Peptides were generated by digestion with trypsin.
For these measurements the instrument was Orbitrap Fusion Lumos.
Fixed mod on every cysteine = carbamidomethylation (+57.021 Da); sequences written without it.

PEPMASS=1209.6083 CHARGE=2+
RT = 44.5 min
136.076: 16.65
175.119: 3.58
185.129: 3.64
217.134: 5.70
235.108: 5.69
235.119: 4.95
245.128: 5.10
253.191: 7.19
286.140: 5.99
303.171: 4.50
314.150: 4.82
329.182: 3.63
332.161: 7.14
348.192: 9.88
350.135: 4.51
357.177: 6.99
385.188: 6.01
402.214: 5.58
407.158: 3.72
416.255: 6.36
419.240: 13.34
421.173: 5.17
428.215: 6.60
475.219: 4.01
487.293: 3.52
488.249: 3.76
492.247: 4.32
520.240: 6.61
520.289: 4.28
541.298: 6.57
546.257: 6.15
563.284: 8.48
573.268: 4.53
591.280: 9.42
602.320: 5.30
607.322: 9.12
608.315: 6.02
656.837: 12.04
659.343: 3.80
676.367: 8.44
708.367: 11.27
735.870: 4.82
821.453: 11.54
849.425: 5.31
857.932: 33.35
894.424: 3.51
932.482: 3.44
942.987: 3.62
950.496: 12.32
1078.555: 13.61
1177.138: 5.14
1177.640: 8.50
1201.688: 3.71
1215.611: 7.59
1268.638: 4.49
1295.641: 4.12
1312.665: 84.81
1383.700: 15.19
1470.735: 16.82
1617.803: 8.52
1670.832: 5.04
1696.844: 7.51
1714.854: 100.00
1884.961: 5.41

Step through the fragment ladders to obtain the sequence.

The 2+ precursor at m/z 1209.6083 corresponds to a neutral mass of 2417.202 Da.

y ladder, starting at 19.018 for water plus a proton, read from the C-terminus:
y1 175.119: +156.101 = R
y3 419.240: +244.121 = a gap that may be F + P, or L/I + M (this step gives no order)
y4 520.289: +101.049 = T
y5 607.322: +87.033 = S
y6 708.367: +101.045 = T
y7 821.453: +113.086 = L/I
y8 950.496: +129.043 = E
y9 1078.555: +128.059 = Q
y10 1215.611: +137.056 = H
y11 1312.665: +97.054 = P
y12 1383.700: +71.035 = A
y13 1470.735: +87.035 = S
y14 1617.803: +147.068 = F
y15 1714.854: +97.051 = P
y17 1884.961: +170.107 = a gap that may be A + V, or G + L/I (this step gives no order)
Mass difference, last y ion to MH+: 533.25 = an open gap

b series, N-terminal end first, starting from the mass of a proton (1.007):
b2 185.129: +184.122 = a gap that may be A + L/I (this step gives no order)
b3 348.192: +163.063 = Y
b ion 591.280: +243.088 = a gap that may be D + Q, or E + N, or G + W (this step gives no order)

b 348.192 plus y 1884.961 differs from the neutral mass plus two protons by 186.06 = a gap that may be W, or A + D, or E + G (this step gives no order)
b 591.280 plus y 1884.961 differs from the neutral mass plus two protons by 57.02 = G
b 591.280 plus y 1714.854 differs from the neutral mass plus two protons by 113.08 = L/I

Together the steps give [184.122 Da]Y[186.06 Da]GLPFSAPHQELTST[244.121 Da]R, with each open stretch written as its mass. Each L may be isoleucine.

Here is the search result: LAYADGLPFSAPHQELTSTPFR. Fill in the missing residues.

Gap 184.122 -> LA (184.121)
Gap 186.06 -> AD (186.064)
Gap 244.121 -> PF (244.121)
Its calculated mass is 2417.202 Da, and the precursor gives 2417.202.

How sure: 99%
Labelled peaks: 136.076 (Y immonium), 175.119 (y1), 185.129 (b2), 217.134 (PF-28 internal), 235.108 (AY internal), 235.119 (PH internal), 245.128 (PF internal), 286.140 (DGL internal), 314.150 (PFS-18 internal), 332.161 (PFS internal), 348.192 (b3), 350.135 (YAD internal), 357.177 (ADGL internal), 402.214 (y3-17), 407.158 (YADG internal), 419.240 (y3), 421.173 (AYAD internal), 520.289 (y4), 563.284 (a6), 573.268 (b6-18), 591.280 (b6), 607.322 (y5), 656.837 (y11^2+), 708.367 (y6), 735.870 (y13^2+), 821.453 (y7), 849.425 (y15-17^2+), 857.932 (y15^2+), 932.482 (y8-18), 942.987 (y17^2+), 950.496 (y8), 1078.555 (y9), 1215.611 (y10), 1295.641 (y11-17), 1312.665 (y11), 1383.700 (y12), 1470.735 (y13), 1617.803 (y14), 1696.844 (y15-18), 1714.854 (y15), 1884.961 (y17)